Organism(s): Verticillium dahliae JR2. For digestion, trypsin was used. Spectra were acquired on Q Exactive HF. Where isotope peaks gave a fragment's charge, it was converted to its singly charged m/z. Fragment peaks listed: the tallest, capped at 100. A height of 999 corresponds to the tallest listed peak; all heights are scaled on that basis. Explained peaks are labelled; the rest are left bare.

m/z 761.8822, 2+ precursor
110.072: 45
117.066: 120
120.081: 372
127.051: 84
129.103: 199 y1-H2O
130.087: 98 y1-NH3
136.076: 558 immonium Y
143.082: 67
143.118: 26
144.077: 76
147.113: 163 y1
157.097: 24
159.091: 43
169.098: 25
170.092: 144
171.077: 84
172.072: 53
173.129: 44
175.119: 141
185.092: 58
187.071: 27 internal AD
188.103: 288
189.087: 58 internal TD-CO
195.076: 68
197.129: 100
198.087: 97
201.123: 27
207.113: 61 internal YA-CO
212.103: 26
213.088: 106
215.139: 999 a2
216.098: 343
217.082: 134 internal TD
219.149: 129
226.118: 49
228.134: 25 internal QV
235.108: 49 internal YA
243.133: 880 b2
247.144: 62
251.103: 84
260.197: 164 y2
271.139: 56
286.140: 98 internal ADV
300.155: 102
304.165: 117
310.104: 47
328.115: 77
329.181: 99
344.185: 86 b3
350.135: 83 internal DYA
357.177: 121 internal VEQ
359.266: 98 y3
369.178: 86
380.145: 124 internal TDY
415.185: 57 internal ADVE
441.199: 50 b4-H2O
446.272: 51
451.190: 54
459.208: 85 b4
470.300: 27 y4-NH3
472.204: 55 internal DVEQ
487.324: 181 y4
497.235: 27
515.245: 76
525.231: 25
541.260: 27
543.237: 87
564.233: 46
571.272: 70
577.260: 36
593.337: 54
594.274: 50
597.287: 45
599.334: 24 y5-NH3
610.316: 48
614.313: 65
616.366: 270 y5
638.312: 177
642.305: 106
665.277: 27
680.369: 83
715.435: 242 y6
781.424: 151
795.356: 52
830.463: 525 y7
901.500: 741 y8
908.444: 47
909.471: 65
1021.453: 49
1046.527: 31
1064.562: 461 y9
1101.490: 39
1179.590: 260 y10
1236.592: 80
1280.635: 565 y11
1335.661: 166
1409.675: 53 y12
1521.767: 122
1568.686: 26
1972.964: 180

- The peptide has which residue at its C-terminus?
  It is lysine (K).

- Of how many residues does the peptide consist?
  13 residues.

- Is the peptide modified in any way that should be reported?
  No.

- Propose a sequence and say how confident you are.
  LETDYADVEQVLK - near certain

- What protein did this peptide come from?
  HPt domain-containing protein (BJF96_g307, A0A2J8F8H0), residues 138 to 150.

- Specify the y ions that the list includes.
  y1, y2, y3, y4, y5, y6, y7, y8, y9, y10, y11 and y12.

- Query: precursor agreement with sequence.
  The deviation from the calculated m/z of 761.8854 is -4.2 ppm.

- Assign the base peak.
  m/z 215.139 is labelled a2, which refers to the first 2 residues (LE), charge 1+, minus CO.